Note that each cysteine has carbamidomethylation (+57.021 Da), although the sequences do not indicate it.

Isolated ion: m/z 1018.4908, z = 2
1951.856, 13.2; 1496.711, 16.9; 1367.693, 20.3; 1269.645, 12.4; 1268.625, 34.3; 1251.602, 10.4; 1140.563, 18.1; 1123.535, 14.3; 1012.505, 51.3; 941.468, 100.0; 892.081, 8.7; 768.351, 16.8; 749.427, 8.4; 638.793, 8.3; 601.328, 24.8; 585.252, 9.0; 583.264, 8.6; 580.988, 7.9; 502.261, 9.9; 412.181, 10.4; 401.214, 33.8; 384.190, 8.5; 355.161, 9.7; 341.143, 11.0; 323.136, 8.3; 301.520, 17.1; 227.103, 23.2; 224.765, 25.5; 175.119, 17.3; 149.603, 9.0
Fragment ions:
y1+	175.119
y3+	401.214
y4+	502.261
y5+	601.328
y9+	941.468
y10+	1012.505
y11+	1140.563
y12+	1268.625
y13+	1367.693
b5+	412.181
b8+	768.351
y3-NH3+	384.190
y11-NH3+	1123.535
y12-NH3+	1251.602
internal PE	227.103
internal GGPE	341.143
internal PEQ	355.161
Best match: AGGPEQEVQQAPAGDVTPER (almost certain)
Elemental formula: C84H134N26O33; Intensity explained: 73%; Neutral mass: 2034.967 Da; Residues the ladder does not order: A1-E5, Q6-E7, P12-D15, P18-E19

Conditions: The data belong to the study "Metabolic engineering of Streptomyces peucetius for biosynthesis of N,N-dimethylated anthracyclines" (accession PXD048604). Derived from Streptomyces peucetius subsp. caesius. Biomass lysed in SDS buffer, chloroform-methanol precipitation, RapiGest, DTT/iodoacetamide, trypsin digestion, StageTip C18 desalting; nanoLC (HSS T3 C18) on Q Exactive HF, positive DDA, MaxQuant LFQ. enzyme=trypsin. Instrument used: Q Exactive HF. Fragmentation used: HCD.